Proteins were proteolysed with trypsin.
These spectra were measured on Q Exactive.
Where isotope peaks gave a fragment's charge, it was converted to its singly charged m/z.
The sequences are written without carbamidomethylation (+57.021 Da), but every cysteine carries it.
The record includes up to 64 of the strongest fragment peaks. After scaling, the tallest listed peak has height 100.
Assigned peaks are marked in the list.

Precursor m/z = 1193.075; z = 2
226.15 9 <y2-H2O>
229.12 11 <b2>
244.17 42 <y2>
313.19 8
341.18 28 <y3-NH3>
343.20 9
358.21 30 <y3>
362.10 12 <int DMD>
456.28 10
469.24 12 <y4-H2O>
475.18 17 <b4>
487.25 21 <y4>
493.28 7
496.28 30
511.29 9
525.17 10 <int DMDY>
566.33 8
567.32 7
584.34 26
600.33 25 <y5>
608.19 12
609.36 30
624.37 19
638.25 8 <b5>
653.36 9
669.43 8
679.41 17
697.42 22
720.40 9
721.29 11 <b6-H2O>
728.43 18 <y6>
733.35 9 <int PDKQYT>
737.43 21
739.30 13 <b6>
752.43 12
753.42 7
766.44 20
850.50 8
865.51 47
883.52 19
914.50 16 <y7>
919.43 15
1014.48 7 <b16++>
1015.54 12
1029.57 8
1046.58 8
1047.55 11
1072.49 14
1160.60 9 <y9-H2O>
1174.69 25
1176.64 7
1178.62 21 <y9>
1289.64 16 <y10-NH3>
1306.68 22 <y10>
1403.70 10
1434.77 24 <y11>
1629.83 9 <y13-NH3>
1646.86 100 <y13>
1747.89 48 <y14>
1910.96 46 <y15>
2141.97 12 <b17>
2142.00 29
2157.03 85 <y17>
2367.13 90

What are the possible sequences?
IDMDYTPDKQYTWKIENPK (prob. 99%)

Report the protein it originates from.
Vitellogenin (NEMVEDRAFT_v1g205229, A7S177), residues 995 to 1013.

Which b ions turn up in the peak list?
b2, b4, b5, b6, b16 and b17.